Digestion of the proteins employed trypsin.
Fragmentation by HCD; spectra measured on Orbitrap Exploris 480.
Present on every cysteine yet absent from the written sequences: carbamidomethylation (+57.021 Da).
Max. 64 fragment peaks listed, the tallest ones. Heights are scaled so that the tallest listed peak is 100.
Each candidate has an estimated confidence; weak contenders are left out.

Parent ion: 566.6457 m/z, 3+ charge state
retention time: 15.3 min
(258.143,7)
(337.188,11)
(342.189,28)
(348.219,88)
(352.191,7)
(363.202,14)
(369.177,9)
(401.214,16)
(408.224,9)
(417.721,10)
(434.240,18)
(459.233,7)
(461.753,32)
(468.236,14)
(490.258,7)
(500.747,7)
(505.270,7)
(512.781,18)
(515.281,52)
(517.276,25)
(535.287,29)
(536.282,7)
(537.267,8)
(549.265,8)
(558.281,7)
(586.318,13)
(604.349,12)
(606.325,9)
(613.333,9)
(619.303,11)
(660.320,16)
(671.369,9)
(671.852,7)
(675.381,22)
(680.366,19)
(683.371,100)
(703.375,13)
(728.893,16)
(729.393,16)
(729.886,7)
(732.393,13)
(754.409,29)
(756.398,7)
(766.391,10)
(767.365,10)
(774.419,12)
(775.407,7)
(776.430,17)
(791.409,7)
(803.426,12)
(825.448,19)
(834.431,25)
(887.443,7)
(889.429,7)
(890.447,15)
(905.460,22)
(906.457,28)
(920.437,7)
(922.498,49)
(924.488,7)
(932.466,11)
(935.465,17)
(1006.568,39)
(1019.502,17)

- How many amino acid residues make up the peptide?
  The peptide has 19 residues.

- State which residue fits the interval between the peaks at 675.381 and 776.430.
  The spacing comes out at 101.049. That corresponds to threonine (T), residue mass 101.048.

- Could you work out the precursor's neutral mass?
  Using (m/z − 1.00728) × 3, the mass is 1696.915 Da.

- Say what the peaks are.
  258.143: y5^2+
337.188: internal-AAPP
342.189: y7^2+
363.202: internal-APPP
369.177: internal-PAAE
408.224: internal-PAAPA
434.240: internal-PPPAA
461.753: y10^2+
515.281: y5
535.287: internal-PPPAAT
537.267: internal-PAPAAE
586.318: y6
604.349: b7
671.852: y15-NH3^2+
675.381: b8
680.366: y15^2+
683.371: y7
728.893: y16^2+
729.393: y16^2+ M+1
754.409: y8
776.430: b9
791.409: y18-NH3^2+
825.448: y9
922.498: y10

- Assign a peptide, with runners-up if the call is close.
  VAAPPPAATPAAPAPAAEK
Reliability: confident
Not ruled out: none found